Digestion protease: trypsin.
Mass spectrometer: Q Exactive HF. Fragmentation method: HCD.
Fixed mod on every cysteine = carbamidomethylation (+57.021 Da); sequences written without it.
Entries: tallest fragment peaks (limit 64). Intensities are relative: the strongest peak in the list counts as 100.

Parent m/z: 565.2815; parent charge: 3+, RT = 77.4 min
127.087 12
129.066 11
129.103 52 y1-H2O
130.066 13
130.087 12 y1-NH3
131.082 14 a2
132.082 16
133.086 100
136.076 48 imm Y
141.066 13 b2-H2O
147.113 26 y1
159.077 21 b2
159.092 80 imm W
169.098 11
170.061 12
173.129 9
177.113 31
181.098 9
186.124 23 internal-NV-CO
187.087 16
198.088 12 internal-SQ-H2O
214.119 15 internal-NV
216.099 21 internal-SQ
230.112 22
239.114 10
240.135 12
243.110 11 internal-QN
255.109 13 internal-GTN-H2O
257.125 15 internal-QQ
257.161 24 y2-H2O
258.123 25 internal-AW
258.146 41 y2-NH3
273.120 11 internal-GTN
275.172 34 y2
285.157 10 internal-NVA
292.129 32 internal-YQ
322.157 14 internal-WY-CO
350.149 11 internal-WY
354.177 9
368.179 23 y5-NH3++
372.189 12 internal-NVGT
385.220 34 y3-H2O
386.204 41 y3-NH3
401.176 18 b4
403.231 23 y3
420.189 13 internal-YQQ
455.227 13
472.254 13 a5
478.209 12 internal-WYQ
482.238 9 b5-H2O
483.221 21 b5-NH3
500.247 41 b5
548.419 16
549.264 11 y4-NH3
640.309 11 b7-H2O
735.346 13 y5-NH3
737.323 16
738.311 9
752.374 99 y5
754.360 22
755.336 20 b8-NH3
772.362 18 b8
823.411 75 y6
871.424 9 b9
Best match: ASQNVGTNVAWYQQK (confident)
Elemental formula: C74H112N22O24 | Calculated mass: 1692.8220 Da | Backbone bonds with an ion: 9 of 14 | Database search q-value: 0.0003 | Residues whose order the peaks leave open: A1-S2, Q3-N4, G6-N8, W11-Y12